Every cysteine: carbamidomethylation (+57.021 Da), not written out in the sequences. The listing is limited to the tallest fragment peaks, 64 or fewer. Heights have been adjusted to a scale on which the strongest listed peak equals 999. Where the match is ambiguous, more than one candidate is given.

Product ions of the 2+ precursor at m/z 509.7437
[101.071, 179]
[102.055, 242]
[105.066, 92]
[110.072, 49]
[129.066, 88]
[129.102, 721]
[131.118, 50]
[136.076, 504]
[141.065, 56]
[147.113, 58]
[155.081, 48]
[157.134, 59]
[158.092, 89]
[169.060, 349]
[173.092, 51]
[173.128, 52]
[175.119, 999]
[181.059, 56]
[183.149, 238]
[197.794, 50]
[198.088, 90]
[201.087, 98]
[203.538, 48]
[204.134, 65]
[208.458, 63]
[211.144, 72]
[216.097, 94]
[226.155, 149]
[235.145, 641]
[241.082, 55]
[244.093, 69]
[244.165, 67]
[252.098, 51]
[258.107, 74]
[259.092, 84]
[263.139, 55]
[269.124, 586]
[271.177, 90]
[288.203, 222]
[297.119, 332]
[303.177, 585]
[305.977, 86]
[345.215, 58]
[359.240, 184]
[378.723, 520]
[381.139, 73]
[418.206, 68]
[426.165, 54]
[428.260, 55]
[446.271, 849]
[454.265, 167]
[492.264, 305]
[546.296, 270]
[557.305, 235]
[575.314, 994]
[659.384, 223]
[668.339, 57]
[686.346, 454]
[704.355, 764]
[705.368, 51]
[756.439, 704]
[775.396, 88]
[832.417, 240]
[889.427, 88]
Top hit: EGGAEESAIR
Est. probability: 99%
Modified residues: none | Calculated mass: 1017.4727 Da | Bonds covered: 8 of 9 | Protein match: Protein transport protein Sec24C (SEC24C, P53992) | Protein positions: 537-546 | Taxon: Homo sapiens | Measured neutral mass: 1017.473 Da | Stretches of unproven order: E1-G2
Fragment ions:
int. GA-28: 101.071
a(1): 102.055
int. GA: 129.066
y(1)-17: 158.092
b(2)-18: 169.060
int. AE-28: 173.092
y(1): 175.119
int. AE: 201.087
a(3): 216.097
int. EE-18: 241.082
b(3): 244.093
int. GAE: 258.107
int. EE: 259.092
y(2)-17: 271.177
y(2): 288.203
b(4)-18: 297.119
y(3): 359.240
b(5)-18: 426.165
y(4)-18: 428.260
y(4): 446.271
y(5)-18: 557.305
y(5): 575.314
y(6)-18: 686.346
y(6): 704.355
y(7): 775.396
y(8): 832.417

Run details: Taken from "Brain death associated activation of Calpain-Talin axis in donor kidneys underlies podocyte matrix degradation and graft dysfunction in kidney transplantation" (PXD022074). The sample material stems from Homo sapiens. The protein sample was treated with trypsin for digestion. Instrument of acquisition: Q Exactive HF.